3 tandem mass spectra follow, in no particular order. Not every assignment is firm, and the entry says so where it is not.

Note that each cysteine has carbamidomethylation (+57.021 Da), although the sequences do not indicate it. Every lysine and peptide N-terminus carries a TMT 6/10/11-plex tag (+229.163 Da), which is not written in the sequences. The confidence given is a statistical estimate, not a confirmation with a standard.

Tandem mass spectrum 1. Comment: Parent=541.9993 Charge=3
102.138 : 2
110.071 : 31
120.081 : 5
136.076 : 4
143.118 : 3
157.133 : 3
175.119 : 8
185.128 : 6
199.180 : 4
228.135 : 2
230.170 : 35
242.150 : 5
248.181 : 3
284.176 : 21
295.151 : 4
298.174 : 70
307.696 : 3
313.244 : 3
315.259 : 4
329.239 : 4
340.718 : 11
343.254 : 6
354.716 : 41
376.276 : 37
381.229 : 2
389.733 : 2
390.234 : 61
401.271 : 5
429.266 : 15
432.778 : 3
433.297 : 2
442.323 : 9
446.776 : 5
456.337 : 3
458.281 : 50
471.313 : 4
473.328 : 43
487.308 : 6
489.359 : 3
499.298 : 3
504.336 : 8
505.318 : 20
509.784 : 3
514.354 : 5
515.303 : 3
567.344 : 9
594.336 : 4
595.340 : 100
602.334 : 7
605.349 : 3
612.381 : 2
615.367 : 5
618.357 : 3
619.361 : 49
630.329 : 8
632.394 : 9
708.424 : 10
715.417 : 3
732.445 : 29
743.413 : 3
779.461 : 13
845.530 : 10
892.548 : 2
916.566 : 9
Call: IDHLALLNEK (high, 99%)
Organism: Rattus norvegicus
Neutral mass: 1622.976 Da
Order not shown by the fragments: none
Peaks accounted for: imm. H 110.071, int LA-CO 157.133, int LA 185.128, int LN 228.135, tag ion 230.170, b3^2 298.174, a1 315.259, b1 343.254, b4^2 354.716, y1 376.276, b5-H2O^2 381.229, b5^2 390.234, b6^2 446.776, b2 458.281, y2-H2O 487.308, y2 505.318, a3 567.344, b3 595.340, y3-NH3 602.334, y3 619.361, b4 708.424, y4-NH3 715.417, y4 732.445, b5 779.461, y5 845.530, b6 892.548, y6 916.566

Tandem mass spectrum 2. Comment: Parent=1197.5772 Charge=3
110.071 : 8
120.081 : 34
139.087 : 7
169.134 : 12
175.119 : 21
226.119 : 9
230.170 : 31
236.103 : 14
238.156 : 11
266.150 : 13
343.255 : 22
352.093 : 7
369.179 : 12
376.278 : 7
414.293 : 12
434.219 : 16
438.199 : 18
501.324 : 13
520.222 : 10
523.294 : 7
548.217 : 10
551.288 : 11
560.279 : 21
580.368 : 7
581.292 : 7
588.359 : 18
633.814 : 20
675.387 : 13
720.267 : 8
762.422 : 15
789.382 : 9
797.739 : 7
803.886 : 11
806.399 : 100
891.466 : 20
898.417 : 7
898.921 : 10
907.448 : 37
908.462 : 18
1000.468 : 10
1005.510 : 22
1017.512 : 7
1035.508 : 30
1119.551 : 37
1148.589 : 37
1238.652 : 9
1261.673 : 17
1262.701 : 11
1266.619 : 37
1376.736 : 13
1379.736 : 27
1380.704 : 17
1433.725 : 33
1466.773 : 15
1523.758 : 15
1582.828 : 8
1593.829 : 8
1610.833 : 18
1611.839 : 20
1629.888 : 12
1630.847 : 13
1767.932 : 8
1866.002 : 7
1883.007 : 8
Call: IASSSSENNFLSGSPSS[Phospho]PVGDILQTPQFQMR (low, 60%); alternatively IASSSSENNFLSGS[Phospho]PSSPVGDILQTPQFQMR (very low, 25%); alternatively IASSSSENNFLSGSPS[Phospho]SPVGDILQTPQFQMR (very low, 10%)
Too few site-determining ions to place the modification firmly.
Organism: Rattus norvegicus
Neutral mass: 3589.710 Da
Peaks accounted for under the best match: imm. F 120.081, y1 175.119, int PQ 226.119, tag ion 230.170, b1 343.255, int PSS[Phospho] 352.093, int PVGD 369.179, b2 414.293, y3 434.219, b3 501.324, int PSS[Phospho]PV 548.217, y4 581.292, b4 588.359, b5 675.387, b6 762.422, y6 806.399, b7 891.466, y15^2 898.921, y7 907.448, b8 1005.510, y8 1035.508, b9 1119.551, y9 1148.589, y10 1261.673, b10 1266.619, y12 1433.725, b13 1523.758, y14-H2O 1611.839

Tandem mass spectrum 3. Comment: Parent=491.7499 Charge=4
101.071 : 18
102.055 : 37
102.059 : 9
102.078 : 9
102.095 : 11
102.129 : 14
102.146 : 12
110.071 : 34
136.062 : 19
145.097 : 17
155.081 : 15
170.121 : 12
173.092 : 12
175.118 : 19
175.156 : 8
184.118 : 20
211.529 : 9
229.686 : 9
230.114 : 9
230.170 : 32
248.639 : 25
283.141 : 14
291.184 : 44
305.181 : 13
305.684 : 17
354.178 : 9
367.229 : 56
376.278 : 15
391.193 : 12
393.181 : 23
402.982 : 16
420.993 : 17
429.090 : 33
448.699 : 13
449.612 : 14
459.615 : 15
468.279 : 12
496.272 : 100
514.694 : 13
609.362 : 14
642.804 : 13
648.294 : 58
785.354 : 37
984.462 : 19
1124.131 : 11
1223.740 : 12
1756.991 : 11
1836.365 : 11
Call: HELAGATAAQHGAESER (high, 99%)
Organism: Rattus norvegicus
Neutral mass: 1962.970 Da
Order not shown by the fragments: G5-Q10, G12-E14, S15-E16
Peaks accounted for: imm. Q 101.071, imm. E 102.055, imm. H 110.071, int AT-CO 145.097, int AT-H2O 155.081, int AT 173.092, y1 175.118, b1^2 184.118, int GAT 230.114, tag ion 230.170, b2^2 248.639, b3^2 305.181, b1 367.229, y3 391.193, y7^2 393.181, y8-NH3^2 448.699, a2 468.279, b2 496.272, y13^2 642.804, y6 648.294, y7 785.354

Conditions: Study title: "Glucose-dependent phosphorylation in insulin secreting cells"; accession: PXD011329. The sample analysed here came from Rattus norvegicus. Proteins were proteolysed with trypsin. For these measurements the instrument was LTQ Orbitrap Elite.